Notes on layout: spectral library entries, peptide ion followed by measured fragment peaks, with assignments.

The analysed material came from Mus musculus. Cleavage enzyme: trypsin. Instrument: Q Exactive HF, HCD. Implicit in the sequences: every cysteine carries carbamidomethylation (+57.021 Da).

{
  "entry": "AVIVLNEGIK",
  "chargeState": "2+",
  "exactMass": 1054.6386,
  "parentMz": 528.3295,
  "msms": [[110.0718, 47], [112.0873, 6], [115.0870, 9], [116.0170, 4], [116.0709, 6], [117.1025, 15], [119.4001, 4], [120.0812, 41], [122.2935, 4], [129.0661, 5], [129.1026, 68, "y1-H2O"], [130.0865, 24, "y1-NH3"], [133.0432, 11], [136.0759, 38], [141.0660, 6], [141.1023, 9], [143.1181, 74, "a2"], [147.1131, 24, "y1"], [157.1084, 4], [157.1337, 71], [158.0926, 13], [159.0920, 8], [166.0613, 6], [167.0810, 5], [169.0609, 6], [169.1337, 11], [171.1131, 40, "b2"], [173.1288, 6], [175.1192, 59], [176.1987, 5], [183.1131, 10], [185.0925, 6], [185.1287, 65], [185.1650, 37], [186.0875, 5], [187.1445, 6], [189.0871, 4], [195.0764, 6], [195.0873, 6], [197.1287, 8], [199.1810, 7], [200.1396, 5], [201.1237, 10], [210.0063, 9], [211.1081, 10], [213.1601, 24], [215.1394, 8], [226.1180, 5], [226.1552, 6], [228.1347, 16], [233.0959, 6], [237.1349, 5], [239.1757, 9], [240.1343, 12], [242.1867, 4, "y2-H2O"], [244.0930, 7], [254.1498, 5], [258.0906, 8], [258.1448, 18], [271.1764, 9], [276.1555, 6], [284.1971, 14, "b3"], [290.1464, 22], [301.1144, 12, "int. NEG"], [303.3089, 10], [317.2181, 18, "y3"], [355.2708, 6], [357.1794, 5, "int. LNE"], [369.1787, 6], [374.1712, 10], [386.1498, 15], [387.2710, 7], [388.1657, 6], [397.1715, 12], [428.2512, 8, "y4-H2O"], [446.2360, 5], [446.2607, 12, "y4"], [451.2414, 6], [479.2361, 8], [485.2170, 11], [499.2875, 8], [500.3379, 5], [506.5023, 5], [515.3303, 24], [520.2769, 20], [550.2300, 7], [560.3046, 15, "y5"], [644.3740, 5], [649.2972, 7], [673.3896, 49, "y6"], [675.3628, 44], [683.5743, 5], [756.3895, 6], [772.4141, 100], [772.4597, 23, "y7"], [790.7007, 5], [829.3766, 6], [871.4822, 11], [885.5415, 20, "y8"], [1043.5240, 7]]
}
Probability: 99%

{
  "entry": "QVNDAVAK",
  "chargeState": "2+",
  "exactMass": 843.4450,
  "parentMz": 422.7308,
  "msms": [[110.0717, 23], [112.0873, 6], [115.0871, 9], [116.0709, 6], [120.0811, 12], [129.0663, 6], [129.1026, 85, "y1-H2O"], [130.0866, 38, "y1-NH3"], [136.0759, 8], [138.0915, 10], [141.0661, 19], [141.1024, 5], [143.1181, 6], [147.1130, 43, "y1"], [155.1181, 12], [157.0974, 5], [157.1087, 5], [158.0927, 18], [159.0767, 35], [159.1130, 20], [169.0974, 4], [171.1130, 4], [173.0924, 4], [175.1192, 64], [182.1291, 32], [183.1131, 97], [185.0924, 4], [187.0717, 20], [200.1397, 30, "a2"], [201.0873, 7], [201.1236, 16, "y2-NH3"], [210.1241, 10, "b2-H2O"], [211.1082, 8, "b2-NH3"], [211.1195, 5], [212.1034, 5], [215.1393, 8], [218.1502, 52, "y2"], [226.0826, 4], [226.1189, 4], [227.1031, 4], [230.0775, 25], [240.1348, 5], [241.1297, 5], [243.1346, 4], [254.1499, 4], [258.1453, 8], [267.1091, 4], [269.1246, 4], [272.1243, 10], [272.1720, 3], [275.2081, 6], [276.1558, 4], [280.1295, 4], [284.0882, 4], [286.1396, 5, "int. DAV"], [286.1514, 6], [301.1145, 38, "int. NDA"], [303.1773, 5], [315.1782, 7], [317.2187, 15, "y3"], [324.1665, 9, "b3-H2O"], [325.1512, 7, "b3-NH3"], [332.1805, 7], [342.1781, 5, "b3"], [359.2041, 100], [388.2560, 16, "y4"], [394.1729, 4], [400.1802, 10, "int. VNDA"], [403.2305, 4], [413.7256, 6, "precursor-H2O^2+"], [414.2329, 6], [417.2211, 24], [425.1834, 5], [428.2262, 4], [439.1942, 32, "b4-H2O"], [440.1781, 15, "b4-NH3"], [442.2421, 6], [466.2778, 5], [499.3360, 4], [502.2507, 4], [503.2832, 9, "y5"], [510.2316, 41, "b5-H2O"], [528.2535, 5], [529.2368, 4], [531.2894, 4], [532.2737, 4], [546.2641, 30], [571.3193, 8], [581.3044, 6], [588.3726, 5], [600.2993, 8, "y6-NH3"], [609.3007, 13, "b6-H2O"], [617.3253, 27, "y6"], [628.2932, 5], [659.3480, 24], [659.4080, 6], [660.3687, 7], [688.3827, 4], [699.3540, 6], [774.3765, 8]]
}
Probability: 99%